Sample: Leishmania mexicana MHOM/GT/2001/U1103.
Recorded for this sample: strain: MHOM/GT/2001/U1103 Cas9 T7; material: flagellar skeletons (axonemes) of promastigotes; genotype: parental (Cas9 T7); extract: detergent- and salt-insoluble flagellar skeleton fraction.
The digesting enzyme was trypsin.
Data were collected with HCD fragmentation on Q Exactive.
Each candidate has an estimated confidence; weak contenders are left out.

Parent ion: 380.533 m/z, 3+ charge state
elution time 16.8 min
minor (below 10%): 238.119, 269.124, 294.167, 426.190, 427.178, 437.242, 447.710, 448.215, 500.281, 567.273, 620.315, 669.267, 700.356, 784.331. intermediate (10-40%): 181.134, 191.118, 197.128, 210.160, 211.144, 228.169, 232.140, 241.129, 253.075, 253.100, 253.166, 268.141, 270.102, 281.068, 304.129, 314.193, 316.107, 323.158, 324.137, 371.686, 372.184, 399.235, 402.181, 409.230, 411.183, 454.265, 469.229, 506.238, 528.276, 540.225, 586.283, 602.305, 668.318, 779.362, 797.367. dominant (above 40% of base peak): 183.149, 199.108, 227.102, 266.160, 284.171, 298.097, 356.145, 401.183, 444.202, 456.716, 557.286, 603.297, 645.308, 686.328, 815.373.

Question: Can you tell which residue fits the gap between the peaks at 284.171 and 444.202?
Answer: For a gap of 160.031, the match is cysteine (C) with carbamidomethylation, with residue mass 160.031.

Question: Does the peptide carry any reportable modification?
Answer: Yes, as follows: carbamidomethylation on C7.

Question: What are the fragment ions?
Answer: y2 = 284.17 | y3 = 444.20 | y4 = 557.29 | y5 = 686.33 | y6 = 815.37 | y7++ = 456.72 | b2 = 228.17 | b4 = 454.27 | y2-H2O = 266.16 | y3-H2O = 426.19 | y3-NH3 = 427.18 | y5-H2O = 668.32 | y6-H2O = 797.37 | y7-H2O++ = 447.71 | b2-H2O = 210.16 | b2-NH3 = 211.14 | b4-NH3 = 437.24 | int(PEE) = 356.15 | int(LC(cam)H) = 411.18 | int(PEEL) = 469.23 | int(ELC(cam)H) = 540.23 | y7-H2O++ isotope = 448.22

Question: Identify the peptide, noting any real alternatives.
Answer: KVPEELC(cam)HK
Estimated probability: 0.99

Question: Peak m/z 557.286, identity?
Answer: The signal at m/z 557.286 is annotated y4: the last 4 residues (LCHK), charge 1+.